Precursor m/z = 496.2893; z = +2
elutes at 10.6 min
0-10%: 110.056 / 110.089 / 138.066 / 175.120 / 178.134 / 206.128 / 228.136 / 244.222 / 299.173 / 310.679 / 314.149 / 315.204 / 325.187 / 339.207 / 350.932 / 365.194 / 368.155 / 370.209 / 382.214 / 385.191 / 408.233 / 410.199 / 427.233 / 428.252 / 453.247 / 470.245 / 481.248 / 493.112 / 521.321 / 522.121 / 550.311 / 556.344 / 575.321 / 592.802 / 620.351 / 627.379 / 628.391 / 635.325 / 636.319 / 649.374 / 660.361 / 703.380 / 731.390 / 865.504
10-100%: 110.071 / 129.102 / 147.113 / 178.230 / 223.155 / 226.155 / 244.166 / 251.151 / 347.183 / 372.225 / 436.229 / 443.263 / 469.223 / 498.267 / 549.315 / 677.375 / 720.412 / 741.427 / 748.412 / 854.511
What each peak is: y1+ +K at 147.113 | y2+ +P at 244.166 | y3+ +A at 315.204 | y4+ +G at 372.225 | y5+ +A at 443.263 | y6+ +L at 556.344 | y7+ +A at 627.379 | y8+ +N at 741.427 | y9+ +I at 854.511 | b2+ +HI at 251.151 | b3+ +N at 365.194 | b4+ +A at 436.229 | b5+ +L at 549.315 | b6+ +A at 620.351 | b6++ at 310.679 | b7+ +G at 677.375 | b8+ +A at 748.412 | y1-H2O+ at 129.102 | y2-H2O+ at 226.155 | b3-H2O+ at 347.183 | b8-NH3+ at 731.390 | a2+ at 223.155 | a4+ at 408.233 | a5+ at 521.321 | a8+ at 720.412 | int(IN) at 228.136 | int(INA) at 299.173 | int(NALA) at 370.209 | H immonium at 110.071
Candidate: HINALAGAPK [near certain]
PTMs: none
Elemental formula: C44H74N14O12
Theoretical neutral mass: 990.5611 Da
Observed mass: 990.564 Da
Stretches of unproven order: none

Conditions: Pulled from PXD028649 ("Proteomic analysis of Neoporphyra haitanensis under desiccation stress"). Sample origin: Pyropia haitanensis. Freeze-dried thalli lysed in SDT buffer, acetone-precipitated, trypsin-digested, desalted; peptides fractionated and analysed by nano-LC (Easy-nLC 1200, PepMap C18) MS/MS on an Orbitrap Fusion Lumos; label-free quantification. Sample details: material: thalli; treatment: hydrated (control). Peptides were produced with trypsin as the protease. Setup: Orbitrap Fusion Lumos, HCD.